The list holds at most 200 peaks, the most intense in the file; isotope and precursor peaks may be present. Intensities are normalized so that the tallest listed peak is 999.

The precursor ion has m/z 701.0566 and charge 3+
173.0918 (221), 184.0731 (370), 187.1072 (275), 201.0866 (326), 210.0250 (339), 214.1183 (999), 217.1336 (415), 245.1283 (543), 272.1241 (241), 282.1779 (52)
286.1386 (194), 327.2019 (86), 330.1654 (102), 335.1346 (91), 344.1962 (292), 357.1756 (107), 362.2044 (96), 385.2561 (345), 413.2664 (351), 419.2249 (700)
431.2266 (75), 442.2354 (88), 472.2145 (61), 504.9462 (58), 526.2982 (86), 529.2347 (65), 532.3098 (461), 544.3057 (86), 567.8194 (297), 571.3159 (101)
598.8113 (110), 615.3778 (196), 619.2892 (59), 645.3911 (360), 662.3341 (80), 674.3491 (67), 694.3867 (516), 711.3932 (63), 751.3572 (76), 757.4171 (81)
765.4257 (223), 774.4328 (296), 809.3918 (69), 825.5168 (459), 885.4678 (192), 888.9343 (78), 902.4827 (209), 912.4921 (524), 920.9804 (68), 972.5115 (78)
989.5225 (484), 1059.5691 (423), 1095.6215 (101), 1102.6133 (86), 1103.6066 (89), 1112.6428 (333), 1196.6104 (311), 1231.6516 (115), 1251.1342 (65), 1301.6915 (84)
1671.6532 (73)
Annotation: 362.2044 (y3) | 419.2249 (y4) | 532.3098 (y5) | 645.3911 (y6) | 774.4328 (y7) | 902.4827 (y8) | 989.5225 (y9) | 1102.6133 (y10) | 1231.6516 (y11) | 214.1183 (b2) | 327.2019 (b3) | 571.3159 (b5) | 757.4171 (b7) | 1112.6428 (b10) | 344.1962 (y3-H2O) | 173.0918 (y3-NH3++) | 885.4678 (y8-NH3) | 972.5115 (y9-NH3) | 1095.6215 (b10-NH3) | 330.1654 (internal SLE) | 431.2266 (internal PFVS)
Rank 1: VNLPFVSLELSQELLGNTK
Match probability: 0.99
Precursor mass error: +0.6 ppm
Share of listed intensity explained: 41%
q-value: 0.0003
Protein: Apolipoprotein B-100 (apoba, A0A1S3SQ44)
Protein's organism: Salmo salar
Neutral mass: 2100.148 Da

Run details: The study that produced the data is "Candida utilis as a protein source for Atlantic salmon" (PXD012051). The sample material stems from Salmo salar. Atlantic salmon were fed a fishmeal control diet or diets with soybean meal and/or Candida utilis yeast to study distal intestine responses and plasma proteome changes. Plasma from four fish per diet (fishmeal, soybean meal, soybean meal plus 200 g/kg C. utilis, fishmeal plus 200 g/kg C. utilis) was sampled after 30 days of feeding and analysed by label-free proteomics. Conditions of this sample: material: blood plasma. The protease here was trypsin. The measurements were made on Q Exactive.